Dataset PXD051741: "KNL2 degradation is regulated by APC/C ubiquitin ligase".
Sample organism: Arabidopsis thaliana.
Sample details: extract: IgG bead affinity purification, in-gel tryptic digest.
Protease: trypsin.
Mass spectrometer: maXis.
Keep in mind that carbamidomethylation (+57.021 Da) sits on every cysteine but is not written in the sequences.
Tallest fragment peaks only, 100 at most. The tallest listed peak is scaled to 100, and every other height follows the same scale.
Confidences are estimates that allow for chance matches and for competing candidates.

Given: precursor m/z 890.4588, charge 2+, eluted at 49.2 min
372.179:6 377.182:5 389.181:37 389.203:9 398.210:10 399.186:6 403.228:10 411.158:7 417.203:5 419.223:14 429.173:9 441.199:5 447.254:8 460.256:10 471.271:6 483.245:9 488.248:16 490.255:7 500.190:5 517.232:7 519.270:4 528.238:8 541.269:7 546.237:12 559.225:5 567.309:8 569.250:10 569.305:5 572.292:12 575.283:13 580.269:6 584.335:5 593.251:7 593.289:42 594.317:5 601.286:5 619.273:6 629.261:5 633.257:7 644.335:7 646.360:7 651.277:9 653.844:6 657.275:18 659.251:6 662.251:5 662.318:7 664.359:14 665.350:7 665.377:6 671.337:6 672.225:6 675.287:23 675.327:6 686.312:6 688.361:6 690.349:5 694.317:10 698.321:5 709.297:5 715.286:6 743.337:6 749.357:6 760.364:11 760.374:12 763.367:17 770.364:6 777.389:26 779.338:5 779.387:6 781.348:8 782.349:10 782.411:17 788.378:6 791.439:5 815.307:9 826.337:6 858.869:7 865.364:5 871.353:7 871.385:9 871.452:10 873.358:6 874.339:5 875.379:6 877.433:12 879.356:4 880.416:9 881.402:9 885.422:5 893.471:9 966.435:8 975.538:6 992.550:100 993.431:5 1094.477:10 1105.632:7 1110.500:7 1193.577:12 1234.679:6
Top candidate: SESLEEIPIHDELIR (confidence 0.90)
Modifications: none
Chemical formula: C77H126N20O28
Calculated monoisotopic mass: 1778.9050 Da
Error: -1.1 ppm
Bonds covered: 6 of 14
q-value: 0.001
Observed mass: 1778.903 Da
Order not shown by the fragments: S1-L4, H10-R15
What each peak is:
992.55 y8
675.29 b6
657.28 b6-H2O
782.41 y6
760.37 a7
546.24 b5
389.20 a4
528.24 b5-H2O
1105.63 y9
399.19 b4-H2O
372.18 internal-LEE
975.54 y8-NH3
770.36 b7-H2O
788.38 b7
1234.68 y10
417.20 b4
885.42 b8